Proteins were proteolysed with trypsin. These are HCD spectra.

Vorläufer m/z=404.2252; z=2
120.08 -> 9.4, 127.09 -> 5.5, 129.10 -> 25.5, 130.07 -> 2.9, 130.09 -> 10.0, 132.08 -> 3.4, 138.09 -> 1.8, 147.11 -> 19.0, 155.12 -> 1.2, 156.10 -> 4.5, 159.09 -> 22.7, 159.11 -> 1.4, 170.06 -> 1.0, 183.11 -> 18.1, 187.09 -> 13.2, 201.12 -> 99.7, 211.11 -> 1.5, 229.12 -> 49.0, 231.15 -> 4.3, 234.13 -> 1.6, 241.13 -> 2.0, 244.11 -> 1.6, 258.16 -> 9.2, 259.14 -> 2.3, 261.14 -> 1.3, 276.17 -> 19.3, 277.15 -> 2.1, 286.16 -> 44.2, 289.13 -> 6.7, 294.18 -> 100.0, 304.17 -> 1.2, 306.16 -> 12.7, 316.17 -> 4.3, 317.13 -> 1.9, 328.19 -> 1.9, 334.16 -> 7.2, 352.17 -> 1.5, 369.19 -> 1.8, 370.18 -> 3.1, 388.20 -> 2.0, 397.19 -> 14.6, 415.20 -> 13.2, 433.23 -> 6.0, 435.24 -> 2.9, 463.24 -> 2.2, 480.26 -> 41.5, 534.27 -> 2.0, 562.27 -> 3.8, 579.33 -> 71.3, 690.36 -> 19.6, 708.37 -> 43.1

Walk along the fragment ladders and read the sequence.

The precursor sits at m/z 404.2252 with charge 2+, so the neutral mass is 806.436 Da.

Beginning at water plus a proton (19.018), read the y ions from the C-terminus:
y1 147.11: +128.09 = K
y2 294.18: +147.07 = F
y3 480.26: +186.08 = W
y4 579.33: +99.07 = V
y5 708.37: +129.04 = E
From the final y ion to the whole peptide (MH+): 99.07 = V

For the b series, read from the N-terminus and start from a proton (1.007):
b2 229.12: +228.11 = a gap (could be D + L/I, or E + V, or M + P, in either order)
b3 328.19: +99.07 = V
From the last b ion to the whole peptide (MH+ - H2O): 461.24 = an unread stretch

It matches VEVWFK, which is 806.433 Da by calculation.

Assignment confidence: very high
Fragment ions:
147.11 → y1+
294.18 → y2+
480.26 → y3+
579.33 → y4+
708.37 → y5+
229.12 → b2+
328.19 → b3+
129.10 → y1-H2O+
130.09 → y1-NH3+
276.17 → y2-H2O+
463.24 → y3-NH3+
690.36 → y5-H2O+
211.11 → b2-H2O+
201.12 → a2+
258.16 → int VW-CO
286.16 → int VW
306.16 → int WF-CO
334.16 → int WF
397.19 → int EVW-H2O
415.20 → int EVW
433.23 → int VWF
562.27 → int EVWF
120.08 → imm. F
159.09 → imm. W